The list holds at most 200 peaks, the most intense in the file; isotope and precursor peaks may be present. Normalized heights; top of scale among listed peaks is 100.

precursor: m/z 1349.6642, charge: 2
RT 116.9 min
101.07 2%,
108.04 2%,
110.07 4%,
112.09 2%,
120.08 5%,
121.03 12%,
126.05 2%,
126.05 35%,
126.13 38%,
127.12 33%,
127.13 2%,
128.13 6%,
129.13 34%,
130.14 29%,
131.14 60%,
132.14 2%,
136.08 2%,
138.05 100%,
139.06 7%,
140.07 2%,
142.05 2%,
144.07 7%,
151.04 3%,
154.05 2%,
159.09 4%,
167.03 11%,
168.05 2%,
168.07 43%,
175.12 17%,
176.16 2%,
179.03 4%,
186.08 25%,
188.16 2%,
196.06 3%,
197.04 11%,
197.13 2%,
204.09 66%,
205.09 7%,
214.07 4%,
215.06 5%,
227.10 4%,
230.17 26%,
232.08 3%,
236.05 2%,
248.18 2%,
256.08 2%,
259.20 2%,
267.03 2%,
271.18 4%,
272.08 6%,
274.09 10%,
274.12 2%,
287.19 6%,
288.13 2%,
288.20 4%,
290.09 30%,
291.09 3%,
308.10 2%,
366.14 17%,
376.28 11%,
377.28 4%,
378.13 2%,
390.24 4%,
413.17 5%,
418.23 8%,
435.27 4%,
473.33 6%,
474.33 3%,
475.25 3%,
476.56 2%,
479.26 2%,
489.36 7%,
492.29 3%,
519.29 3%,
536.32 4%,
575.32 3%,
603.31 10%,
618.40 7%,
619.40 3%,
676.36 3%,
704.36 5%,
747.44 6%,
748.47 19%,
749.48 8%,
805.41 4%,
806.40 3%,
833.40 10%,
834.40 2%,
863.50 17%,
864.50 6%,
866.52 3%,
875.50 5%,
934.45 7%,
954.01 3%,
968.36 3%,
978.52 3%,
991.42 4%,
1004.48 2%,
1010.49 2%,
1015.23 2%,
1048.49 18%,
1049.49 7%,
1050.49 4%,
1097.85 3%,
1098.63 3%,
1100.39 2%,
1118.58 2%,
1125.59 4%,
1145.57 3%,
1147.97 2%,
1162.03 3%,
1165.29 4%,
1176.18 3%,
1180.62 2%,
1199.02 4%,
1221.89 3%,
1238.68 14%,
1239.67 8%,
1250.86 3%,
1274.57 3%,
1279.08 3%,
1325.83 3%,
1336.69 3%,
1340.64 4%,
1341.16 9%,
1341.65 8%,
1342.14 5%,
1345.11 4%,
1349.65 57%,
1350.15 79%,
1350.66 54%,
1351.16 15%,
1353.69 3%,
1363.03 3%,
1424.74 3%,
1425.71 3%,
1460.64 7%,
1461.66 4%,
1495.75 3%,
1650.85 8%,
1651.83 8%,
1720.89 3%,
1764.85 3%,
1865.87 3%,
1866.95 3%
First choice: [TMT6plex]-GMGQTETNPEADLFDDVITFIR (0.99)
Molecular formula: C115[13C]4H185N28[15N]O40S; Calculated monoisotopic mass: 2697.3159 Da; Precursor mass error: -0.8 ppm; Intensity explained: 37%; Backbone bonds with an ion: 19 of 21
Assignments:
mz,ion
175.12,y1
288.20,y2
435.27,y3
536.32,y4
748.47,y6
863.50,y7
978.52,y8
1125.59,y9
1238.68,y10
1353.69,y11
1424.74,y12
1650.85,y14
1764.85,y15
287.19,b1
418.23,b2
475.25,b3
603.31,b4
704.36,b5
833.40,b6
934.45,b7
1048.49,b8
1274.57,b10
1460.64,b12
271.18,y2-NH3
519.29,y4-NH3
1336.69,y11-NH3
259.20,a1
390.24,a2
575.32,a4
676.36,a5
805.41,a6
1340.64,parent-H2O^2+
1341.16,parent-NH3^2+
378.13,FDD internal
413.17,PEAD internal
101.07,imm(Q)
112.09,imm(R-NH3)
120.08,imm(F)
230.17,cleaved tag
126.13,tag reporter
127.12,tag reporter
127.13,tag reporter
128.13,tag reporter
129.13,tag reporter
130.14,tag reporter
131.14,tag reporter
132.14,tag reporter M+1
749.48,y6 M+1
806.40,a6 M+1
834.40,b6 M+1
864.50,y7 M+1
1049.49,b8 M+1
1050.49,b8 M+2
1461.66,b12 M+1

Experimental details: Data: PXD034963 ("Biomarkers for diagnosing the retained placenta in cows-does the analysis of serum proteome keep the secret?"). The sample was prepared from Bos taurus. The study asked whether the serum proteome of dairy cows reveals biomarkers of retained placenta. Serum collected 12-24 h after calving from 9 cows with retained placenta and 6 with physiologic puerperium was compared by TMT-labelled LC-MS/MS, with each run holding five samples plus a pooled internal standard. Sample conditions: material: serum; time: 12-24 h after calving; mixed groups: retained placenta and physiologic puerperium samples plus pooled internal standard. The proteins were cleaved with trypsin. Mass spectrometer used: Q Exactive.